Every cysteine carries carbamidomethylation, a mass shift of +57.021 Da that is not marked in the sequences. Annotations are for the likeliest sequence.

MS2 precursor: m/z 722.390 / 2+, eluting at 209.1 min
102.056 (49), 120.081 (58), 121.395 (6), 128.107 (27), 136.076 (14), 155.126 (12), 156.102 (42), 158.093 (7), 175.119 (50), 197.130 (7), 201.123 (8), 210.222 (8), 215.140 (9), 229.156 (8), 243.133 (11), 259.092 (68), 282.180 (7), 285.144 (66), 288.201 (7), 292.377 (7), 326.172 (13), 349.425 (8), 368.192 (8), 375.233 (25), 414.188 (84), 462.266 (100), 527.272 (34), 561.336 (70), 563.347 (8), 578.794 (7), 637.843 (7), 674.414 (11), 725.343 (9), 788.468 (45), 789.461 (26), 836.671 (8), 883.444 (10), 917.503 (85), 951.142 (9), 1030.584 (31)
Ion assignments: 175.119: y1+ | 288.201: y2+ | 375.233: y3+ | 462.266: y4+ | 561.336: y5+ | 674.414: y6+ | 788.468: y7+ | 917.503: y8+ | 1030.584: y9+ | 156.102: b1+ | 285.144: b2+ | 414.188: b3+ | 527.272: b4+ | 883.444: b7+ | 158.093: y1-NH3+ | 128.107: a1+ | 201.123: int(SL) | 215.140: int(EL-CO) | 243.133: int(EL) | 259.092: int(EE) | 102.056: immonium E
Candidate peptides:
#1 [+42.0106]-LEELENLVSSLR: 99%
Formula: C62H106N16O23
Theoretical neutral mass: 1442.7617 Da
Source protein: Tenascin (TNC, P24821)
Position in protein: 126-137
Protein's organism: Homo sapiens
Measured neutral mass: 1442.765 Da

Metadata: The sample was sourced from Homo sapiens. Experimental condition: material: prostate tissue, FFPE radical prostatectomy; method: Super-SILAC spike-in standard, Q Exactive; extract: whole cell protein extract, FASP digest, SAX fractionation. The peptides come from proteins digested with trypsin. Fragmentation type: HCD.